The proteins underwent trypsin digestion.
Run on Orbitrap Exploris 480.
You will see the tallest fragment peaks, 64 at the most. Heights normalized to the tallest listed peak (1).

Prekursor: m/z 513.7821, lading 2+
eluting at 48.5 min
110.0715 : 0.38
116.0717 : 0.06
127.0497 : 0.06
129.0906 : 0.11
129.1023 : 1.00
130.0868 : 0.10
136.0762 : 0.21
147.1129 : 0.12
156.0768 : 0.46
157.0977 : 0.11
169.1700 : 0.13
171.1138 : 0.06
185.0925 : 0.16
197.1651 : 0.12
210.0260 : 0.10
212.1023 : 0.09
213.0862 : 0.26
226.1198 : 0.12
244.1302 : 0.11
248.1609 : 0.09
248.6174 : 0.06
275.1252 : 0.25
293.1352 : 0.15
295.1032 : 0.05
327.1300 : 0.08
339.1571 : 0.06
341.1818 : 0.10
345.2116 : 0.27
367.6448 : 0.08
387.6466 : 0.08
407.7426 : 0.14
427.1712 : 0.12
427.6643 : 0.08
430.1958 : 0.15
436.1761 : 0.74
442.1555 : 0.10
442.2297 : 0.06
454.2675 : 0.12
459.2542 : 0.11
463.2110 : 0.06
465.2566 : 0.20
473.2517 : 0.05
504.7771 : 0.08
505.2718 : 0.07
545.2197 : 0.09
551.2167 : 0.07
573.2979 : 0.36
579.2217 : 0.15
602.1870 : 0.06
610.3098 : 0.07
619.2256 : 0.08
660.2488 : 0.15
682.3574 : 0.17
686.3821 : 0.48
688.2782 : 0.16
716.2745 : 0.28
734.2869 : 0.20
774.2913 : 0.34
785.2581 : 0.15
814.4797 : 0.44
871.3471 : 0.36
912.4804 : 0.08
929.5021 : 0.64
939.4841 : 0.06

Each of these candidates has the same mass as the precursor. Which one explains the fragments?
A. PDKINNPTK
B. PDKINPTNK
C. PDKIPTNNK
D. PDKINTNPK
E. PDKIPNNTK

A: PDKINNPTK.

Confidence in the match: 99%
Fragment annotation: y1-H2O = 129.1023, y1-NH3 = 130.0868, y1 = 147.1129, a2 = 185.0925, b2 = 213.0862, y2 = 248.1609, b3 = 341.1818, y3 = 345.2116, y7(2+) = 407.7426, y4-NH3 = 442.2297, b4 = 454.2675, y4 = 459.2542, y8(2+) = 465.2566, prec-H2O(2+) = 504.7771, prec-NH3(2+) = 505.2718, y5 = 573.2979, b6 = 682.3574, y6 = 686.3821, y7 = 814.4797, y8-NH3 = 912.4804, y8 = 929.5021